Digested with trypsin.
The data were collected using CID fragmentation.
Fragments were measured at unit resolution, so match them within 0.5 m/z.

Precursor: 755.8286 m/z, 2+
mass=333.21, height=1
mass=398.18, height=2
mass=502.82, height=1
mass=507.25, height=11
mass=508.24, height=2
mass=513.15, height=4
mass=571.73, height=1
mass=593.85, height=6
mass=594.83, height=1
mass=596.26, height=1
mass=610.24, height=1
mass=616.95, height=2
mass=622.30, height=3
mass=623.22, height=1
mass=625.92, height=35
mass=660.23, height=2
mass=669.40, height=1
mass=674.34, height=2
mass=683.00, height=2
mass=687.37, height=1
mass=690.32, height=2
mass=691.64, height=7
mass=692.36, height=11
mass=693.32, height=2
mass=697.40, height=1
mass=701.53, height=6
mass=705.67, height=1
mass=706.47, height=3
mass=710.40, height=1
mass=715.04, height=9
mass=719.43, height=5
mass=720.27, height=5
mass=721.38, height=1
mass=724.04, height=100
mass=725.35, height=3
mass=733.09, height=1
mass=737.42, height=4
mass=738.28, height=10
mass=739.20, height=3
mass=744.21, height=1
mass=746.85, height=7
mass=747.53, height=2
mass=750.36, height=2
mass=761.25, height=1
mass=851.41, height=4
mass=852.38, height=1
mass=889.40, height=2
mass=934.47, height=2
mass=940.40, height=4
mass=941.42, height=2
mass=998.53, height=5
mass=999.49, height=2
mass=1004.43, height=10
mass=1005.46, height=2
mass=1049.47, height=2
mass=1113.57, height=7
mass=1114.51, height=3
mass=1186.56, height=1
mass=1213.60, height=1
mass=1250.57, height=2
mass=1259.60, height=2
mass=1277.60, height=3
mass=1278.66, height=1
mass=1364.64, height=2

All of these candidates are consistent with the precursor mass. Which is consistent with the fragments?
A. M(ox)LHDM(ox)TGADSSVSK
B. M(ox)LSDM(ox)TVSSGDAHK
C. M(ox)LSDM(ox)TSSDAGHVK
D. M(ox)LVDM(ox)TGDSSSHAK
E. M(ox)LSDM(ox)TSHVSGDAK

Candidate A.

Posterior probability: 99%
Fragment ions: y(5)+ = 507.25 | y(6)+ = 622.30 | y(9)+ = 851.41 | y(10)+ = 998.53 | y(11)+ = 1113.57 | y(12)+ = 1250.57 | y(12)++ = 625.92 | b(4)+ = 513.15 | b(9)+ = 1004.43 | b(12)+ = 1277.60 | b(13)+ = 1364.64 | b(12)-H2O+ = 1259.60 | prec-H2O++ = 746.85 | y(5)+ M+1 = 508.24 | y(6)+ M+1 = 623.22 | y(9)+ M+1 = 852.38 | y(10)+ M+1 = 999.49 | b(9)+ M+1 = 1005.46 | y(11)+ M+1 = 1114.51 | b(12)+ M+1 = 1278.66